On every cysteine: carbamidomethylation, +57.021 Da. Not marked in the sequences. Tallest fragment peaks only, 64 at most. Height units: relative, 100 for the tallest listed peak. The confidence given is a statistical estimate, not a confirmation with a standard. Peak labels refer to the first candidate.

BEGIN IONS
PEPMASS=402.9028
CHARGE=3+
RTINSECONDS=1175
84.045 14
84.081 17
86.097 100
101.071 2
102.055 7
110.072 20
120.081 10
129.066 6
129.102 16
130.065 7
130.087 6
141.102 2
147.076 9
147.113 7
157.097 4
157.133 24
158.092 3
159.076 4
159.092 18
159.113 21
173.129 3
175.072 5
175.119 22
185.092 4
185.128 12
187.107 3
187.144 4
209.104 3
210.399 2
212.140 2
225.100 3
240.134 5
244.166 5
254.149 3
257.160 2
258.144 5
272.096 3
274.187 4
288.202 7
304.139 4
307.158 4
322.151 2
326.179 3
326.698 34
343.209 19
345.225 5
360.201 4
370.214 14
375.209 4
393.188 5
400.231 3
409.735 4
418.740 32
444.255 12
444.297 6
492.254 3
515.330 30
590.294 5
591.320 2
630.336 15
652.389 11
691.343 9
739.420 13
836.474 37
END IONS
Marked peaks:
mz,ion
86.097,imm L/I
836.474,y8
326.698,y6 2+
418.740,y8 2+
515.330,y5
157.133,a2
175.119,y1
159.113,internal-SV-CO
110.072,imm H
370.214,y7 2+
739.420,y7
185.128,b2
652.389,y6
444.297,y4
345.225,y3
244.166,a3
393.188,internal-PSHA
240.134,internal-ASV-H2O
258.144,internal-ASV
157.097,internal-PS-CO
159.076,internal-AS
185.092,internal-PS
409.735,y8-H2O 2+
304.139,internal-PSH-H2O
225.100,internal-SH
209.104,internal-HA
492.254,internal-PSHAV
254.149,b3-H2O
158.092,y1-NH3
187.107,internal-SV
322.151,internal-PSH
Peptide call: LASVPSHAVVAR (prob. 0.98)
Intensity explained: 65% | Bonds covered: 8 of 11 | Precursor neutral mass: 1205.687 Da

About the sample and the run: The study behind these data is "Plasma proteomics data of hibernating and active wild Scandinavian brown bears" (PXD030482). Species of origin: Ursus arctos arctos. EDTA plasma denatured with deoxycholate, reduced, alkylated, 50K MWCO filtration, permeate trypsin digested, StageTip desalted; nanoLC (C18, 60 min gradient) Q Exactive HF, data-dependent top-20 HCD, positive mode. Conditions of this sample: material: blood plasma (EDTA); extract: 50K MWCO filter permeate. Proteins were digested with trypsin. Fragmentation was carried out by HCD, with Q Exactive HF as the instrument.